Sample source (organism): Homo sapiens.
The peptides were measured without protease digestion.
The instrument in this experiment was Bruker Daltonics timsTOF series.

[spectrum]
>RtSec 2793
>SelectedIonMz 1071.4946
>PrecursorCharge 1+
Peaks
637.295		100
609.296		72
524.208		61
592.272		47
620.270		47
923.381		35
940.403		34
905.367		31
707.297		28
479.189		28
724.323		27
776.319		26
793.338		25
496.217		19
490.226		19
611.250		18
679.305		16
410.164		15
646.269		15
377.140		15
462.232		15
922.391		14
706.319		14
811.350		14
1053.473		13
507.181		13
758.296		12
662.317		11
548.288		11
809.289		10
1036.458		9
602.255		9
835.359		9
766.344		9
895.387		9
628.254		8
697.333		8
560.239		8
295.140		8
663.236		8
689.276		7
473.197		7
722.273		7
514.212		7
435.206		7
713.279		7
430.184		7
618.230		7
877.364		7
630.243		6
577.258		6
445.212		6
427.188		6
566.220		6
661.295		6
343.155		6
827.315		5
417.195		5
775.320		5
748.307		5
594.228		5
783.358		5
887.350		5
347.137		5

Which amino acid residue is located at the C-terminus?
Leucine or isoleucine, symbol L/I.

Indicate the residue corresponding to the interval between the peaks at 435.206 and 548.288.
Peak-to-peak difference 113.082; matches leucine or isoleucine (L/I), residue mass 113.084.

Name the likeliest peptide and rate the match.
FFDNISSEL (confident, 99%)

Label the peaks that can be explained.
295.140: b2
343.155: internal DNI
377.140: internal FDN
410.164: b3
417.195: y4-H2O
430.184: internal DNIS
435.206: y4
490.226: internal FDNI
496.217: a4
507.181: b4-NH3
524.208: b4
548.288: y5
609.296: a5
620.270: b5-NH3
637.295: b5
662.317: y6
706.319: b6-H2O
707.297: b6-NH3
724.323: b6
783.358: a7
793.338: b7-H2O
811.350: b7
922.391: b8-H2O
923.381: b8-NH3
940.403: b8
1053.473: precursor-H2O

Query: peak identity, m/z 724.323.
Assignment for m/z 724.323: b6, i.e. the first 6 residues (FFDNIS), charge 1+.

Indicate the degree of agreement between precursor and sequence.
Referenced to the computed m/z of 1071.4993, the error is -4.4 ppm.